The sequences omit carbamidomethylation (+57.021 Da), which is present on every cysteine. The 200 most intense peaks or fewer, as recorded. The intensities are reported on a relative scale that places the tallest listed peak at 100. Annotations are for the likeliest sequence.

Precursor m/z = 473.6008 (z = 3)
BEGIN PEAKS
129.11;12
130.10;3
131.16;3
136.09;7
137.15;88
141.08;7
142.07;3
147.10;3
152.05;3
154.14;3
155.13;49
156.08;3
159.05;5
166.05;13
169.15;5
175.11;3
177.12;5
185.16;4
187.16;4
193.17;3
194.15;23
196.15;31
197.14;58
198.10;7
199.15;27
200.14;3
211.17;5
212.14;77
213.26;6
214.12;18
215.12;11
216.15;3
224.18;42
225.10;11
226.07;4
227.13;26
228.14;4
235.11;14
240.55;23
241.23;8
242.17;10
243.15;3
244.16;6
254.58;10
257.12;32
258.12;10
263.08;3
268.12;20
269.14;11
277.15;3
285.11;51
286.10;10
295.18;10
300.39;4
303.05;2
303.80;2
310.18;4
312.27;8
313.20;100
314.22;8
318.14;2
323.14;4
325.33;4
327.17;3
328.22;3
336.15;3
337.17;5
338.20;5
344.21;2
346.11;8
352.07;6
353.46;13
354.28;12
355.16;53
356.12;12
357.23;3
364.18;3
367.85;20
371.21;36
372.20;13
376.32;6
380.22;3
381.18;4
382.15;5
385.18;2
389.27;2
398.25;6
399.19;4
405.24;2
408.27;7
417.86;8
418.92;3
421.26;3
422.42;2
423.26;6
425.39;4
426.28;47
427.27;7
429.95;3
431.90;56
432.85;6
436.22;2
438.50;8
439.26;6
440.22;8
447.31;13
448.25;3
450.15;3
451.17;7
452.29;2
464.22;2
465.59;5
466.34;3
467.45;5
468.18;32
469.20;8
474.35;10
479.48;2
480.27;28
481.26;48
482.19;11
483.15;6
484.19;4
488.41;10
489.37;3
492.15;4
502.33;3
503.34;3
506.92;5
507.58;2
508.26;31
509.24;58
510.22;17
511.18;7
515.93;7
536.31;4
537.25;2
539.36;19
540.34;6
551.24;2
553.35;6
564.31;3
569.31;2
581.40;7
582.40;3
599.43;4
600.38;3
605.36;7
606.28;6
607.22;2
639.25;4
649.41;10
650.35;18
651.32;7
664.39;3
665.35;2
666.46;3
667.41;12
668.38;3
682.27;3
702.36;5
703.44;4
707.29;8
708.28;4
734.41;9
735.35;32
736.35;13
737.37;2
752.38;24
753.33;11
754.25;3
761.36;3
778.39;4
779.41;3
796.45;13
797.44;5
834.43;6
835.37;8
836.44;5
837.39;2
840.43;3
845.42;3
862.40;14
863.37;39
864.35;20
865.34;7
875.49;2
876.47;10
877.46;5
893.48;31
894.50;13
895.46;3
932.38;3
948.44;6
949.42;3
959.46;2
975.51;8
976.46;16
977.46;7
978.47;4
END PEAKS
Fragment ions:
y1	155.13
y2	212.14
y3	313.20
y4	426.28
y5	539.36
y6	667.41
y7	796.45
y8	893.48
y8(2+)	447.31
b2	242.17
b3	389.27
b6	752.38
y1-H2O	137.15
y2-H2O	194.15
y3-H2O	295.18
y6-H2O	649.41
y6-NH3	650.35
y8-NH3	876.47
b2-H2O	224.18
b3-H2O	371.21
b4-H2O	508.26
b4-NH3	509.24
b6-H2O	734.41
b6-H2O(2+)	367.85
b7-H2O	862.40
b7-H2O(2+)	431.90
b8-H2O	975.51
b8-H2O(2+)	488.41
a2	214.12
y4 13C	427.27
b4-NH3 13C	510.22
y5 13C	540.34
y6-NH3 13C	651.32
y6 13C	668.38
b6 13C	753.33
y7 13C	797.44
y8-NH3 13C	877.46
y8 13C	894.50
Best match: QLFHPEQLITGK[+8.0142]
Chance of being right: 85%
Next best: QIFHPEQLITGK[+8.0142] [10%]
Modified residues: a heavy SILAC label on K12 | Formula: C59[13C]6H103N15[15N]2O18 | Calculated mass: 1417.7809 Da | Matched intensity: 42% | Stretches of unproven order: Q1-L2

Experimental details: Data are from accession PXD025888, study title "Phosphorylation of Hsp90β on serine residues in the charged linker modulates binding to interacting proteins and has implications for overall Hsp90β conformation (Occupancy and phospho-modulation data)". Organism: Homo sapiens. The spectra were recorded on Orbitrap Fusion. Fragment m/z values are accurate only to about 0.5.